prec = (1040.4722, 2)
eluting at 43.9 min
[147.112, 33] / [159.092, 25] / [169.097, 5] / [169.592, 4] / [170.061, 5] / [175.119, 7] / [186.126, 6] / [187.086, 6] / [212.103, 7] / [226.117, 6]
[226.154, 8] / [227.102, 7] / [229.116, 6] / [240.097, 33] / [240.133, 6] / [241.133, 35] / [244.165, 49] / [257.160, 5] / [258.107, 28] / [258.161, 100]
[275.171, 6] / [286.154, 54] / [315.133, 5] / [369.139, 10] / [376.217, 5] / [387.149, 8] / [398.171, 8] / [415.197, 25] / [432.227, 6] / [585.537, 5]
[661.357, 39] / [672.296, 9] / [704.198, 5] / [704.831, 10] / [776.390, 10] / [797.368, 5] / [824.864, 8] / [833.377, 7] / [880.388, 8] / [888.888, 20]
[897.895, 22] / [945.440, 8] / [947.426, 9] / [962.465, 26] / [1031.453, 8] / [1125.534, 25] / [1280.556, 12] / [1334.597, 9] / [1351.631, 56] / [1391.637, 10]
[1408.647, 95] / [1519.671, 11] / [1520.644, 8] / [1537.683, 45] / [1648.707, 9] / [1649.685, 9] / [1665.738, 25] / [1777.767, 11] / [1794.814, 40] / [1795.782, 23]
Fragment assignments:
147.11 y1
275.17 y2
376.22 y3
661.36 y5
776.39 y6
962.47 y7
1125.53 y8
1351.63 y10
1408.65 y11
704.83 y11^2
1537.68 y12
1665.74 y13
833.38 y13^2
1794.81 y14
897.90 y14^2
947.43 y15^2
286.15 b2
415.20 b3
672.30 b5
257.16 y2-H2O
945.44 y7-NH3
1334.60 y10-NH3
1391.64 y11-NH3
1519.67 y12-H2O
1520.64 y12-NH3
1648.71 y13-NH3
824.86 y13-NH3^2
1777.77 y14-NH3
888.89 y14-H2O^2
258.16 a2
1031.45 prec-H2O^2
227.10 internal-PE
229.12 internal-VE
240.10 internal-EQ-H2O
258.11 internal-EQ
369.14 internal-EQE-H2O
387.15 internal-EQE
159.09 immonium W
Peptide call: WVEQEGPEYWDRETQK (very high)
Modified residues: none | Monoisotopic mass: 2078.9334 Da | Precursor mass error: -1.7 ppm | Source protein: HLA class I histocompatibility antigen, C alpha chain (HLA-C, P10321) | Species: Homo sapiens | Neutral mass: 2078.930 Da | Order not fixed by the main ion series: P7-E8, R12-E13

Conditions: The sample comes from Homo sapiens. Recorded for this sample: clinical group: rheumatoid arthritis; material: CD4+ T cells; method: LC-MS/MS Q Exactive. MS2 fragmentation method: HCD.